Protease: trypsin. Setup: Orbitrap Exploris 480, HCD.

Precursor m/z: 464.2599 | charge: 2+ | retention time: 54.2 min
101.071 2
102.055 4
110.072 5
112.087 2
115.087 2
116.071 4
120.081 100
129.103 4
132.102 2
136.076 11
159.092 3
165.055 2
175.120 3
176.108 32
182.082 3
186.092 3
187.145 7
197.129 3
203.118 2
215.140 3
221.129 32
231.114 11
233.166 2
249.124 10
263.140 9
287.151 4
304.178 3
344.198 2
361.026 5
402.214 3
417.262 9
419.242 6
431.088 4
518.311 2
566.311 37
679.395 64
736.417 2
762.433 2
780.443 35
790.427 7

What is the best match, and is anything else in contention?
FTLFRPF
Confidence in the match: 99%
Not ruled out: none

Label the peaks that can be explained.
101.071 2 ?
102.055 4 ?
110.072 5 ?
112.087 2 imm R-NH3
115.087 2 ?
116.071 4 ?
120.081 100 imm F
129.103 4 ?
132.102 2 ?
136.076 11 ?
159.092 3 ?
165.055 2 ?
175.120 3 ?
176.108 32 ?
182.082 3 ?
186.092 3 ?
187.145 7 internal-TL-CO
197.129 3 internal-TL-H2O
203.118 2 ?
215.140 3 internal-TL
221.129 32 a2
231.114 11 b2-H2O
233.166 2 ?
249.124 10 b2
263.140 9 y2
287.151 4 ?
304.178 3 internal-FR
344.198 2 b3-H2O
361.026 5 ?
402.214 3 y3-NH3
417.262 9 internal-LFR
419.242 6 y3
431.088 4 ?
518.311 2 internal-TLFR
566.311 37 y4
679.395 64 y5
736.417 2 ?
762.433 2 b6
780.443 35 y6
790.427 7 ?

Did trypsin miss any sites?
Count: 0.

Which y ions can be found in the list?
y2, y3, y4, y5 and y6.

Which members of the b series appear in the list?
b2 and b6.